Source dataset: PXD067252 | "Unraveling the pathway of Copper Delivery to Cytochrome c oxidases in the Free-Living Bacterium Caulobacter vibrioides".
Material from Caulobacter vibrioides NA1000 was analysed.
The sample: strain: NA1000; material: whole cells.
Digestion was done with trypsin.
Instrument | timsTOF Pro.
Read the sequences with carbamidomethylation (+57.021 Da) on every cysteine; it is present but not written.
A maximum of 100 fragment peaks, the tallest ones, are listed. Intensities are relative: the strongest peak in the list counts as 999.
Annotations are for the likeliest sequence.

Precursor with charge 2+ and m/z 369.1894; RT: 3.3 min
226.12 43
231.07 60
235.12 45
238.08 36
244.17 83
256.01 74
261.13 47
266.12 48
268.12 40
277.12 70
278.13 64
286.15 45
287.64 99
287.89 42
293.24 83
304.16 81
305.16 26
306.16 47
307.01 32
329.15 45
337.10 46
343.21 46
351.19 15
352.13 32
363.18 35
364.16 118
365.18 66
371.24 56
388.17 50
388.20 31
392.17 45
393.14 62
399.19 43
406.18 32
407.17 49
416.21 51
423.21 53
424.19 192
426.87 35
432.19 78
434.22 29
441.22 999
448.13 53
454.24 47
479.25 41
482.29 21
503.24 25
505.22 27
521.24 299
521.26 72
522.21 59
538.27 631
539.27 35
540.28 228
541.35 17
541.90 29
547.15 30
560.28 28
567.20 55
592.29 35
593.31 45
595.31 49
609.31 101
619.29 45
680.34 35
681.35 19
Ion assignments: 304.16 y2 +ER | 441.22 y3 +H | 538.27 y4 +P | 609.31 y5 +A | 305.16 y5++ | 680.34 y6 +A | 434.22 b5 | 286.15 y2-H2O | 423.21 y3-H2O | 424.19 y3-NH3 | 521.24 y4-NH3 | 592.29 y5-NH3 | 416.21 b5-H2O | 306.16 int APH
Rank 1: GAAPHER (0.99)
PTMs: none
Theoretical neutral mass: 736.3616 Da
Precursor mass error: +3.5 ppm
Matched intensity: 50%
Cleavages seen: 5 of 6
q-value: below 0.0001
Source protein: Alkaline phosphatase (CCNA_02545, A0A0H3CCE1)
Stretches of unproven order: E6-R7